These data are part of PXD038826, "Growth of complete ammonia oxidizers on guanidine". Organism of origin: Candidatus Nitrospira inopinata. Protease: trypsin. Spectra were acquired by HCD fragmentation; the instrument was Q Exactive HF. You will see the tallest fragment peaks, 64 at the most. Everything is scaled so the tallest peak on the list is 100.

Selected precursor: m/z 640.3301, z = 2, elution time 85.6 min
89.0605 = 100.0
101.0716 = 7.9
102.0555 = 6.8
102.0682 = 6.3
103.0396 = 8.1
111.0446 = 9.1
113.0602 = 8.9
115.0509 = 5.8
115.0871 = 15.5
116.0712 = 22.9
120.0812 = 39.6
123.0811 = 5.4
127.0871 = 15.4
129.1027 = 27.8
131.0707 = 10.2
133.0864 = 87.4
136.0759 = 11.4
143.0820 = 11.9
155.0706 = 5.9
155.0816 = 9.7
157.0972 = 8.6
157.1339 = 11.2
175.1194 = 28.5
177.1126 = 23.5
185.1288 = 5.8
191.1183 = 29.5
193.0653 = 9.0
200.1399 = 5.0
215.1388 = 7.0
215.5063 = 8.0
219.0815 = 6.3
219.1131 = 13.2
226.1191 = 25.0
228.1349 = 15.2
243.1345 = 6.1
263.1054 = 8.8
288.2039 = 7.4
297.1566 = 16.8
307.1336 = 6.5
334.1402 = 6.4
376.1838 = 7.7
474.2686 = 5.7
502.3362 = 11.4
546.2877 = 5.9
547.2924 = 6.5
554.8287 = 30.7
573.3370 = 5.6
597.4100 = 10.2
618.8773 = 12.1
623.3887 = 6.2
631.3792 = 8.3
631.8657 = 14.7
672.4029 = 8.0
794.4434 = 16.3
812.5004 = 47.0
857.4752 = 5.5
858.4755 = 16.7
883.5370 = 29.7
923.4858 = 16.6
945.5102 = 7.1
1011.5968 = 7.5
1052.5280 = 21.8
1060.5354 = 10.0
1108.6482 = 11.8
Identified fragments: y1 = 175.1194, y2 = 288.2039, y4 = 502.3362, y5 = 631.3792, y6 = 794.4434, y7 = 923.4858, y8 = 1052.5280, b1 = 115.0509, b2 = 228.1349, a2 = 200.1399, immonium E = 102.0555, immonium Y = 136.0759
Hits:
  (+43.01)-AIEEYETILR [less likely, 35%]
  none of these [more likely than not, 65%]
Observed mass: 1278.646 Da